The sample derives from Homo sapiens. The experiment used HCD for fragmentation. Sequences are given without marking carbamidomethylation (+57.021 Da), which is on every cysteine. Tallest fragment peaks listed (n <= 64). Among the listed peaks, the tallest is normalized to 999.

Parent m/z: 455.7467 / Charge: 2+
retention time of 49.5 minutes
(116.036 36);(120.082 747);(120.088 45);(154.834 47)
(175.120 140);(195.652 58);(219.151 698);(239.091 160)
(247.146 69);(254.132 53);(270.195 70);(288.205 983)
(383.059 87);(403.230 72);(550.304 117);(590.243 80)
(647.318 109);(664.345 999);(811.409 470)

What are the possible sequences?
VFNFDIR (99%)

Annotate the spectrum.
664.345 → y5
288.205 → y2
120.082 → imm F
219.151 → a2
811.409 → y6
175.120 → y1
550.304 → y4
647.318 → y5-17
403.230 → y3
270.195 → y2-18
247.146 → b2

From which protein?
Fibroblast growth factor receptor substrate 2 (FRS2, Q8WU20), residues 419 to 425.

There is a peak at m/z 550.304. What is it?
m/z 550.304 corresponds to y4, i.e. the last 4 residues (FDIR), charge 1+.

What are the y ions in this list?
y1, y2, y3, y4, y5 and y6.

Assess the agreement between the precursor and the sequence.
We calculate m/z 455.7427, so the error is +8.8 ppm.